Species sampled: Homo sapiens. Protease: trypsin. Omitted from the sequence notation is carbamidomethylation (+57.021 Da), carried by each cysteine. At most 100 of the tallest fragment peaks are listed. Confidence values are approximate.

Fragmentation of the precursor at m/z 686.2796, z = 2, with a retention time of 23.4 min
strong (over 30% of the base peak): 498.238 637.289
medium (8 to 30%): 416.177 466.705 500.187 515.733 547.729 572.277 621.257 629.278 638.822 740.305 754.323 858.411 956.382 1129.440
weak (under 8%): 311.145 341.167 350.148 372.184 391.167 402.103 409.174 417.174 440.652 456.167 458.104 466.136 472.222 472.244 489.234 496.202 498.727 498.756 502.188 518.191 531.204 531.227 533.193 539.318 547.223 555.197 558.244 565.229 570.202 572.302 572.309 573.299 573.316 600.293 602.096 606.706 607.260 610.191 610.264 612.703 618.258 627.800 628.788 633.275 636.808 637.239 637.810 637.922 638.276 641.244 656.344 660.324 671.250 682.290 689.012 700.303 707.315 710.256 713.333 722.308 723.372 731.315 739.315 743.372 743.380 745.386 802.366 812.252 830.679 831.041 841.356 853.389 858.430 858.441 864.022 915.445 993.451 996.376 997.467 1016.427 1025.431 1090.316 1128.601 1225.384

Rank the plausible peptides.
MFHDSLAGGS[+79.9663]GGR
Confidence: 0.99

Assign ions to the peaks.
637.289  prec-98^2+
498.238  y11-98^2+
858.411  y10-98
416.177  b3
754.323  y8
956.382  y10
641.244  y7
841.356  y9
531.204  b4
656.344  y8-98
802.366  b7
456.167  y4
533.193  b10-18^2+
547.223  y11^2+
472.222  y6-98
570.202  y6
731.315  b6
743.380  y9-98

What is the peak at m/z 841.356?
At m/z 841.356: y9, corresponding to the last 9 residues (SLAGGSGGR), charge 1+.